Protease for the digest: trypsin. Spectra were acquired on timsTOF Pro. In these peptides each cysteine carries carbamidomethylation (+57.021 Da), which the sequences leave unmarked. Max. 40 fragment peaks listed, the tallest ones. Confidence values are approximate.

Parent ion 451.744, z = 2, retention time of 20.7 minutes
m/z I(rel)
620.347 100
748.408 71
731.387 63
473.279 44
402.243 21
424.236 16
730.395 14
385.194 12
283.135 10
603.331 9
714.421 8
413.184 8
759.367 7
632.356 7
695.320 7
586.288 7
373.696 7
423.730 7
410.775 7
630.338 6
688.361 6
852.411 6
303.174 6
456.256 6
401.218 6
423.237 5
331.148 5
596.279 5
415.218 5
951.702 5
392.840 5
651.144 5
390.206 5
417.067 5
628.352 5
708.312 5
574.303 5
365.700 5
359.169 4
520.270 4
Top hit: GPQFAVQR (secure, 99%)
Elemental formula: C40H63N13O11 | Monoisotopic mass: 901.4770 Da | Explained intensity: 65% | Bond coverage: 6 of 7
Fragment annotation: 283.135 (b3), 303.174 (y2), 402.243 (y3), 413.184 (b4-NH3), 423.237 (y7^2), 456.256 (y4-NH3), 473.279 (y4), 603.331 (y5-NH3), 620.347 (y5), 731.387 (y6-NH3), 748.408 (y6)